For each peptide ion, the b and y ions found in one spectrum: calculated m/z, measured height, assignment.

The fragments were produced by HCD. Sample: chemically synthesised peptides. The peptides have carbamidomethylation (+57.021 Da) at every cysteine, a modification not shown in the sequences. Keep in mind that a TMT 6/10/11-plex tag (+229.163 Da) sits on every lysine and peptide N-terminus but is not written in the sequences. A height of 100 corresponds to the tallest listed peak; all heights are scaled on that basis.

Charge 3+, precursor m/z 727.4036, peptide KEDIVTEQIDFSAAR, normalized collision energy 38
(175.119 10) y1;
(246.156 2) y2;
(294.218 2) b1²⁺;
(317.193 2) y3;
(358.739 4) b2²⁺;
(404.225 3) y4;
(416.252 100) b3²⁺;
(472.794 19) b4²⁺;
(522.329 19) b5²⁺;
(551.294 30) y5;
(572.853 8) b6²⁺;
(637.374 11) b7²⁺;
(666.321 10) y6;
(701.403 12) b8²⁺;
(757.945 2) b9²⁺;
(779.405 7) y7;
(815.459 10) b10²⁺;
(831.498 8) b3;
(907.463 7) y8;
(944.582 4) b4;
(1003.546 2) b14²⁺;
(1036.506 5) y9;
(1043.650 3) b5;
(1137.553 10) y10;
(1236.622 3) y11;
(1349.706 5) y12

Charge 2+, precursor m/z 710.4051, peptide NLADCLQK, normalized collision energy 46
(344.213 100) b1;
(376.276 36) y1;
(457.297 36) b2;
(504.334 19) y2;
(528.334 19) b3;
(617.418 7) y3;
(643.361 54) b4;
(777.449 8) y4;
(803.392 16) b5;
(916.476 5) b6

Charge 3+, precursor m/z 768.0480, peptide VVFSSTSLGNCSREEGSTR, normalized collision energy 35
(175.119 89) y1;
(329.239 78) b1;
(420.220 44) y4;
(428.307 44) b2;
(461.223 11) y8²⁺;
(549.263 22) y5;
(575.375 33) b3;
(662.407 33) b4;
(678.305 22) y6;
(749.440 22) b5;
(820.868 11) y15²⁺;
(850.487 22) b6;
(864.384 33) y16²⁺;
(877.441 11) b14²⁺;
(937.519 33) b7;
(937.919 67) y17²⁺;
(941.962 22) b15²⁺;
(970.473 22) b16²⁺;
(987.453 100) y18²⁺;
(1013.989 11) b17²⁺

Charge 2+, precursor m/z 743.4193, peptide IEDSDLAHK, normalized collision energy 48
(343.254 33) b1;
(376.276 59) y1;
(472.297 22) b2;
(513.335 32) y2;
(584.372 12) y3;
(587.324 42) b3;
(674.356 6) b4;
(697.456 8) y4;
(789.383 100) b5;
(902.467 22) b6;
(973.504 10) b7

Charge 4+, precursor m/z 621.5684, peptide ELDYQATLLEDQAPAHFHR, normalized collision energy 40
(175.119 18) y1;
(298.656 4) y4²⁺;
(312.178 7) y2;
(334.175 1) y5²⁺;
(359.213 11) b1;
(382.701 7) y6²⁺;
(418.220 2) y7²⁺;
(459.246 10) y3;
(472.297 11) b2;
(539.763 2) y9²⁺;
(587.324 100) b3;
(596.305 8) y4;
(604.284 2) y10²⁺;
(660.826 2) y11²⁺;
(667.342 6) y5;
(750.387 23) b4;
(764.395 45) y6;
(835.432 12) y7;
(878.446 13) b5;
(949.483 4) b6;
(963.491 7) y8;
(1006.485 1) y17²⁺;
(1050.531 2) b7;
(1078.518 6) y9;
(1207.560 5) y10;
(1320.644 2) y11

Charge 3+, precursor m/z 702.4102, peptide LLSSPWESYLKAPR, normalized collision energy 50
(175.119 32) y1;
(272.172 31) y2;
(343.209 14) y3;
(343.254 100) b1;
(456.338 58) b2;
(532.327 2) y7²⁺;
(543.370 62) b3;
(630.402 61) b4;
(700.467 8) y4;
(738.414 1) y10²⁺;
(813.551 5) y5;
(913.534 6) b6;
(976.614 4) y6;
(1042.577 4) b7;
(1063.646 9) y7;
(1129.609 2) b8;
(1192.689 6) y8;
(1378.768 3) y9;
(1405.756 1) b10;
(1475.821 4) y10

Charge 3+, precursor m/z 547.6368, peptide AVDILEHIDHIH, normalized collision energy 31
(156.077 100) y1;
(269.161 11) y2;
(301.207 2) b1;
(386.198 18) y6²⁺;
(400.276 3) b2;
(406.220 6) y3;
(450.720 4) y7²⁺;
(504.290 27) b7²⁺;
(507.262 4) y8²⁺;
(515.303 34) b3;
(521.247 11) y4;
(560.832 9) b8²⁺;
(563.804 8) y9²⁺;
(618.345 41) b9²⁺;
(628.387 35) b4;
(634.331 13) y5;
(686.875 60) b10²⁺;
(741.471 19) b5;
(743.417 22) b11²⁺;
(771.390 12) y6;
(870.513 26) b6;
(900.432 6) y7;
(1007.572 2) b7;
(1120.656 1) b8;
(1235.683 4) b9

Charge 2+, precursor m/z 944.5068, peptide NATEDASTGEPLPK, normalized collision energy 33
(344.213 11) b1;
(376.276 5) y1;
(415.250 10) b2;
(473.328 100) y2;
(516.298 8) b3;
(586.413 3) y3;
(645.341 9) b4;
(683.465 36) y4;
(760.367 28) b5;
(812.508 2) y5;
(831.405 9) b6;
(869.529 6) y6;
(918.437 7) b7;
(970.577 4) y7;
(1019.484 4) b8;
(1057.609 4) y8;
(1076.506 4) b9;
(1128.646 7) y9;
(1205.548 16) b10;
(1243.673 2) y10;
(1302.601 2) b11;
(1372.716 1) y11;
(1415.685 7) b12;
(1473.763 1) y12